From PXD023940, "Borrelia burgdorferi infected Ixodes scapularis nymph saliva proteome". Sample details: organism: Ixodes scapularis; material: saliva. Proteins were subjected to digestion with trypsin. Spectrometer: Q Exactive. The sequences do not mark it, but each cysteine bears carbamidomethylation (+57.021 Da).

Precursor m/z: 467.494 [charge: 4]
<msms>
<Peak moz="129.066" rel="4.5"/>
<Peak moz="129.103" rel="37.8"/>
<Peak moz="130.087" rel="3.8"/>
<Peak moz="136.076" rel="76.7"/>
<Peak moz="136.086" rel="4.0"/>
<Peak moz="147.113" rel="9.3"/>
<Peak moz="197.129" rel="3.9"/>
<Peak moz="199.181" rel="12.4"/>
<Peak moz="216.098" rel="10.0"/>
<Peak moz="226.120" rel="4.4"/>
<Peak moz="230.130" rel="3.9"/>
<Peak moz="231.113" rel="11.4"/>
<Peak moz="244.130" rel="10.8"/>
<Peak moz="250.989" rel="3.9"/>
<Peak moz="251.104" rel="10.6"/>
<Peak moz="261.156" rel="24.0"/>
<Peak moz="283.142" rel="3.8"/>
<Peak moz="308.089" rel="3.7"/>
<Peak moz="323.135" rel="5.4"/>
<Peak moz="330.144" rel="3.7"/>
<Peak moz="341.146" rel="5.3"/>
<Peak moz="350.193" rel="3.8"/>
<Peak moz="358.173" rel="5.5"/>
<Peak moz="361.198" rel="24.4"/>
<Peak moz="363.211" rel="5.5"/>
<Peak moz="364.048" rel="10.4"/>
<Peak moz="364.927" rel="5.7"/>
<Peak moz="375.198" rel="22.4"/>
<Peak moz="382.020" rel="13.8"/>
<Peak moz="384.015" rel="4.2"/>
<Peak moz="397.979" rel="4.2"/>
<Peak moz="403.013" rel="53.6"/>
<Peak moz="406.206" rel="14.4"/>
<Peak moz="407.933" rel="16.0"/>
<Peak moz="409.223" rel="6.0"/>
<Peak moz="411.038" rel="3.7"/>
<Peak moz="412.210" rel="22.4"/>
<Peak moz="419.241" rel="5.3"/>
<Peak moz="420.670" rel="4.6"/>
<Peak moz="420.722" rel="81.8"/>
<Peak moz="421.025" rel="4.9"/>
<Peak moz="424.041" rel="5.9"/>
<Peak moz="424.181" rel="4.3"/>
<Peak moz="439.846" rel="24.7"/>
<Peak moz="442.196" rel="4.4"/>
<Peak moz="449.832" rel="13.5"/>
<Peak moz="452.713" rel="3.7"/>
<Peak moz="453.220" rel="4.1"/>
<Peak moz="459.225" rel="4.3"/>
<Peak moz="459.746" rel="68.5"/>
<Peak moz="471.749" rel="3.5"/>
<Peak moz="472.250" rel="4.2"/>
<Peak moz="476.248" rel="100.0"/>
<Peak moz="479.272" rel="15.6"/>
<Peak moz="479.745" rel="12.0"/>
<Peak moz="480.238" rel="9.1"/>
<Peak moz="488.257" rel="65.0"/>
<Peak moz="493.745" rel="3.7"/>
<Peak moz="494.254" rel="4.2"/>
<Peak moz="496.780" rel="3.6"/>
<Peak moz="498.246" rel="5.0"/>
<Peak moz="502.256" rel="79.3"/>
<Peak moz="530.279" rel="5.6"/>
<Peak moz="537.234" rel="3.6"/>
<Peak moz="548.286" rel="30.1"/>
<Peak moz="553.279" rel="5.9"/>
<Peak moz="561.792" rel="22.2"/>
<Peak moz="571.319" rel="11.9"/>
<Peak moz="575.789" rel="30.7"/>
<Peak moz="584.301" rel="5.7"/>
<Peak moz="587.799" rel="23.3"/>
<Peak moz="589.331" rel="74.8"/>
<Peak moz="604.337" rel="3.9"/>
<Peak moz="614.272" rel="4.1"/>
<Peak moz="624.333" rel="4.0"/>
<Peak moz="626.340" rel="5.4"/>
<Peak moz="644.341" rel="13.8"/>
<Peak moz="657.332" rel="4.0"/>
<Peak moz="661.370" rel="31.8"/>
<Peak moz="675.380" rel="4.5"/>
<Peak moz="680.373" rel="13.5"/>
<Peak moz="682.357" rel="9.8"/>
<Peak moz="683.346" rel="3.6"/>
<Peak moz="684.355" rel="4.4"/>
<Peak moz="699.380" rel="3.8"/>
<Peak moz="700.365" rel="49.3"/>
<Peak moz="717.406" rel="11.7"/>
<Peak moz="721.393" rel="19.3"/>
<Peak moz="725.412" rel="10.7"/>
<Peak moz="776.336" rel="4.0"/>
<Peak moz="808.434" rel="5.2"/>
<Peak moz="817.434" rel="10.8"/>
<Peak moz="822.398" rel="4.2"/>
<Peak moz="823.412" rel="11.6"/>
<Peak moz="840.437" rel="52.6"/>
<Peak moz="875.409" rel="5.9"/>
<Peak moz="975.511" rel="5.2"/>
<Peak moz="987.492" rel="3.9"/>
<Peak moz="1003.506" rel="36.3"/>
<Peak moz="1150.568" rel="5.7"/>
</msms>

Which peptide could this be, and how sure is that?
KVNHFVDYFQLTNNK (high, 99%)

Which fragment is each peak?
147.113	y1
261.156	y2
375.198	y3
476.248	y4
589.331	y5
479.272	b4
626.340	b5
725.412	b6
363.211	b6++
840.437	b7
420.722	b7++
1003.506	b8
502.256	b8++
1150.568	b9
575.789	b9++
129.103	y1-H2O
130.087	y1-NH3
244.130	y2-NH3
358.173	y3-NH3
459.225	y4-NH3
571.319	y5-H2O
699.380	y6-H2O
700.365	y6-NH3
350.193	y6-H2O++
823.412	b7-NH3
412.210	b7-NH3++
493.745	b8-NH3++
975.511	a8
216.098	int. TN
330.144	int. TNN
498.246	int. VNHF
136.076	imm(Y)

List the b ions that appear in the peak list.
b4, b5, b6, b7, b8 and b9.

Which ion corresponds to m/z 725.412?
At m/z 725.412: b6, corresponding to the first 6 residues (KVNHFV), charge 1+.